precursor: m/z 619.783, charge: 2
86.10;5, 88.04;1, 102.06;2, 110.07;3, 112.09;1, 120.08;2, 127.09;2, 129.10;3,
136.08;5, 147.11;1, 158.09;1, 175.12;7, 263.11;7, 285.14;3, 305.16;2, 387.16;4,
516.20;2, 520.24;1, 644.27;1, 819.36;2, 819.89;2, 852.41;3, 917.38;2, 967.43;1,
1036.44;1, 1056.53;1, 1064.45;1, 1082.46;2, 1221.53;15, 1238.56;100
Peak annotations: 175.12 (y(1)); 852.41 (y(7)); 967.43 (y(8)); 1082.46 (y(9)); 387.16 (b(3)); 516.20 (b(4)); 644.27 (b(5)); 917.38 (b(8)); 1064.45 (b(9)); 158.09 (y(1)-NH3); 305.16 (y(2)-NH3); 1238.56 (precursor); 88.04 (imm D); 102.06 (imm E); 112.09 (imm R-NH3); 120.08 (imm F)
Putative peptide: RDDEQMAAFR (prob. 90%)
PTMs: none; Bond coverage: 7 of 9; Observed mass: 1237.551 Da

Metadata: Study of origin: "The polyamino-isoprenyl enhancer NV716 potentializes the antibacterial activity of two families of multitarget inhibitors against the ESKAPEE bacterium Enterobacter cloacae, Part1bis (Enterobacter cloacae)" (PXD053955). Source species: Enterobacter cloacae. The study tests whether the membrane-permeabilizing enhancer NV716 lets oxadiazolone (OX) and cyclipostin/cyclophostin (CyC) inhibitors act on Enterobacter cloacae. It identifies their protein targets by click-chemistry activity-based protein profiling. Cultures were treated with alkyne probes iBPyneOX or CyC32yne plus NV716, or DMSO plus NV716 as the control. Biotin-clicked proteins were enriched on streptavidin and compared by label-free quantification. Recorded for this sample: strain: ATCC 23355; material: cell lysate; extract: streptavidin enrichment of click-labelled proteins. The proteins were cleaved with trypsin. The experiment used Q Exactive Plus as its mass spectrometer. The peak lists were processed by MaxQuant, which moves fragments of known charge to their 1+ m/z.